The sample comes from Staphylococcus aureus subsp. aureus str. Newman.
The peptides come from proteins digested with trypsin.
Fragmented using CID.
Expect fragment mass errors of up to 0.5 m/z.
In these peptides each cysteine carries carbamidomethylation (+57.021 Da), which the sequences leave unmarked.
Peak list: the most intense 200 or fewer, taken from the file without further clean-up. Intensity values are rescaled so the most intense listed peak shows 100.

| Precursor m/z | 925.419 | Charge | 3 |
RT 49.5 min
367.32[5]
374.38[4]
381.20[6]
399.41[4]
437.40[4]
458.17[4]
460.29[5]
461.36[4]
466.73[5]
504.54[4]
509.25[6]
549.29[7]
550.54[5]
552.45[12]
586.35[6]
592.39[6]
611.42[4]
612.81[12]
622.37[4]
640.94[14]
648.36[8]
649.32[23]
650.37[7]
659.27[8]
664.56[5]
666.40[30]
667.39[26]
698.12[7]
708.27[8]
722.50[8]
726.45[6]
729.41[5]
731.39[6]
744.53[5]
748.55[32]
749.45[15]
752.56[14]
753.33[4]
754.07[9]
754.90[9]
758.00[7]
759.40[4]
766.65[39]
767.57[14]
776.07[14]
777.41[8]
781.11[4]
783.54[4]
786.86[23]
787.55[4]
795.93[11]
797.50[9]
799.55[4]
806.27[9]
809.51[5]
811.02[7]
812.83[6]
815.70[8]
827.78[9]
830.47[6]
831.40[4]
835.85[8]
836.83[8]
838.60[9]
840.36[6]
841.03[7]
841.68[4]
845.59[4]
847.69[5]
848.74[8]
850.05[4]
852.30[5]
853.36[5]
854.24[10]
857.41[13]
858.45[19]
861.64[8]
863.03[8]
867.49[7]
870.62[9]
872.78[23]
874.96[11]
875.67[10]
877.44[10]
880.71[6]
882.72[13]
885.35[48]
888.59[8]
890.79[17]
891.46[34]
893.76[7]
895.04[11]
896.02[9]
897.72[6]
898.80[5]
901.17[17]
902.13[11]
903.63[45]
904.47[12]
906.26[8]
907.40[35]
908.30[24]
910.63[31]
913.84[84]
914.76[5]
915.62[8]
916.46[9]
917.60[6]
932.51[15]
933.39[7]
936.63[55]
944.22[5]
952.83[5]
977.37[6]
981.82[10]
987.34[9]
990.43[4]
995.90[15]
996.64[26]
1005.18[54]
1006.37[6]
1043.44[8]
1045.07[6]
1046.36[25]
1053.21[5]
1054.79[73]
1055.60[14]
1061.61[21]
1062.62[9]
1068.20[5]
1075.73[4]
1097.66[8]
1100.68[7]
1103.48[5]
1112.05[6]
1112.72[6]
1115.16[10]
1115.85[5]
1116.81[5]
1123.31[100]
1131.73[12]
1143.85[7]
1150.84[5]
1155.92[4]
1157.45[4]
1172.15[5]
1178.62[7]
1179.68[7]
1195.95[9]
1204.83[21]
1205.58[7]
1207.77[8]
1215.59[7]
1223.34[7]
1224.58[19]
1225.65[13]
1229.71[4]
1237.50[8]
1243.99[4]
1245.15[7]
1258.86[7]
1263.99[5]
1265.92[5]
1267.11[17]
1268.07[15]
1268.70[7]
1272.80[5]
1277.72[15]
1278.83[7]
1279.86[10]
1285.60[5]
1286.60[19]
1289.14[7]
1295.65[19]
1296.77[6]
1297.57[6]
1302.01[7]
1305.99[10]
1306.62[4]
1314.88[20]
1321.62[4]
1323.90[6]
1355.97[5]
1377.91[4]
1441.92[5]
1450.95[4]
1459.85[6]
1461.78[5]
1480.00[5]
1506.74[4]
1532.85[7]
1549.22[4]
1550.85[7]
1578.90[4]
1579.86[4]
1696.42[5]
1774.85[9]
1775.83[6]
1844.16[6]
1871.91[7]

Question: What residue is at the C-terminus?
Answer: The residue is lysine (K).

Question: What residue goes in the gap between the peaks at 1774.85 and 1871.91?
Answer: The gap amounts to 97.06; the matching residue is proline (P) at residue mass 97.05.

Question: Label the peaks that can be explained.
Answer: 367.32 -> y3; 552.45 -> y5; 648.36 -> y6-18 or y11^2; 649.32 -> y6-17 or b6-18; 666.40 -> y6; 748.55 -> b7-18; 749.45 -> b7-18 M+1; 766.65 -> b7; 767.57 -> b7 M+1; 776.07 -> b14^2; 857.41 -> b15^2; 882.72 -> y23^3; 903.63 -> b8; 904.47 -> b8 M+1; 932.51 -> y8; 933.39 -> y8 M+1; 936.63 -> y16^2; 1005.18 -> y17^2; 1054.79 -> y18^2; 1061.61 -> y9; 1062.62 -> y9 M+1; 1123.31 -> y19^2; 1131.73 -> b20-18^2; 1204.83 -> b21^2; 1224.58 -> y10; 1225.65 -> y10 M+1; 1229.71 -> b11; 1279.86 -> y22^2; 1295.65 -> y11; 1296.77 -> y11 M+1; 1550.85 -> b14; 1774.85 -> y15; 1775.83 -> y15 M+1; 1871.91 -> y16

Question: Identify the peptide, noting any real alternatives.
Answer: ESLSIHVHPDNSYAYEHENGQYGK - 0.99

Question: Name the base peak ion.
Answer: Ion: y19^2. m/z: 1123.31. Corresponds to the last 19 residues (HVHPDNSYAYEHENGQYGK), charge 2+.

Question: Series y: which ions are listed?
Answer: y3, y5, y6, y8, y9, y10, y11, y15, y16, y17, y18, y19, y22 and y23.

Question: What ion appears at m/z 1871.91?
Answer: What appears at m/z 1871.91 is y16, namely the last 16 residues (PDNSYAYEHENGQYGK), charge 1+.